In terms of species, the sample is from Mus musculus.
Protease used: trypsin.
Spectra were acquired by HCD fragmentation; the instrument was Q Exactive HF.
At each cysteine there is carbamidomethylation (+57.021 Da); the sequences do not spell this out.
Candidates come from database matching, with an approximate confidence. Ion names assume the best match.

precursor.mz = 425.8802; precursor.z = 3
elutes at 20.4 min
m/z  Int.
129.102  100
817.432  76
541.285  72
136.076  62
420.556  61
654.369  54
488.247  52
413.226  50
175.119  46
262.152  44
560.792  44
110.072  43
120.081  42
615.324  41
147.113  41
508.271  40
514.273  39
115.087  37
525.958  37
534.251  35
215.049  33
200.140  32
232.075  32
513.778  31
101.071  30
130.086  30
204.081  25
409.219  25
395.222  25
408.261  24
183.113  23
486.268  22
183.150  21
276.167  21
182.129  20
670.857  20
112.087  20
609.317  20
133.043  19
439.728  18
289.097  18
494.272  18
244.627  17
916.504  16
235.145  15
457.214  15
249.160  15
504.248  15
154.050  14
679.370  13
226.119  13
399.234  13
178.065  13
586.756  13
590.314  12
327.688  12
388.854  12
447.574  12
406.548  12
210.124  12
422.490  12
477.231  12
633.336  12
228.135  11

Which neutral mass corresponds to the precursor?
1274.619 Da, the result of (m/z minus 1.00728) times 3.

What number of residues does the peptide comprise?
10 amino acid residues.

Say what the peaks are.
175.119: y1+ +R, 276.167: y2+ +T, 413.226: y3+ +H, 541.285: y4+ +Q, 654.369: y5+ +I, 327.688: y5++, 817.432: y6+ +Y, 409.219: y6++, 916.504: y7+ +V, 232.075: b2+ +AC, 513.778: y8-H2O++, 514.273: y8-NH3++, 204.081: a2+, 101.071: immonium Q, 110.072: immonium H, 112.087: immonium R-NH3, 133.043: immonium C(cam), 136.076: immonium Y

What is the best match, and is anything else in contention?
ACQVYIQHTR (almost certain)
Further peaks fit a co-eluting peptide: RLESFRPESR (3+), giving 262.152: y2+, 399.234: b3+, 486.268: b4+, 488.247: y4+, 633.336: b5+